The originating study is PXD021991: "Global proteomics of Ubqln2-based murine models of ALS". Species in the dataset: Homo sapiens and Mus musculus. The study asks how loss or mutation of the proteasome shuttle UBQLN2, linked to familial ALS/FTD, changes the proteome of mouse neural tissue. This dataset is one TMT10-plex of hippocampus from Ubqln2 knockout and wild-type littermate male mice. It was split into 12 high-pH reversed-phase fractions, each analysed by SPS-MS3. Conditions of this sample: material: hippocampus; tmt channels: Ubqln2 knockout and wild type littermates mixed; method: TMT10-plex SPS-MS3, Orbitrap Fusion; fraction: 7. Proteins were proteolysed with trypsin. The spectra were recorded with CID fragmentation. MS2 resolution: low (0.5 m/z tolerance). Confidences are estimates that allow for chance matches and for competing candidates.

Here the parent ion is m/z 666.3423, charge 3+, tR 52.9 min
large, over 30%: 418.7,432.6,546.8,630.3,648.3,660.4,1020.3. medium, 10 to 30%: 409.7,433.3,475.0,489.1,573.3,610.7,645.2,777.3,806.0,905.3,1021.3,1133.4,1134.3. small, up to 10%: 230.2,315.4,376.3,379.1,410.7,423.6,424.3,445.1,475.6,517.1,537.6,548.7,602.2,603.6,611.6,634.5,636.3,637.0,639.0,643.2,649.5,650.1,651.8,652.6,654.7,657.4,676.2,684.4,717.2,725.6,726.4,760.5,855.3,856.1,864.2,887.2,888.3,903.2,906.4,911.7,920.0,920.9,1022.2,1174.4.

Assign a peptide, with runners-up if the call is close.
(+229.16)-SQQGPHIDQTEC(+57.02)VIR
Confidence: secure
Not ruled out: none found

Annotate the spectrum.
432.6: b6++
546.8: b8++
1020.3: y8
660.4: precursor-H2O+++
630.3: b4
489.1: b7++
1021.3: y8 M+1
777.3: y6
610.7: b9++
905.3: y7
1133.4: y9
573.3: b3
1134.3: y9 M+1
806.0: b12++
906.4: y7 M+1
475.6: y12+++
445.1: b2
888.3: y7-NH3
636.3: y10++
855.3: b13++
864.2: b6
676.2: y5
684.4: y11++

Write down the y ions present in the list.
y5, y6, y7, y8, y9, y10, y11 and y12.

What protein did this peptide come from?
Alpha-N-acetylgalactosaminide alpha-2,6-sialyltransferase 5 (St6galnac5, Q9QYJ1, Mus musculus), residues 108 to 122.

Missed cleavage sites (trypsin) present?
It has none.

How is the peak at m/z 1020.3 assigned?
It is y8 at m/z 1020.3: the last 8 residues (DQTECVIR), charge 1+.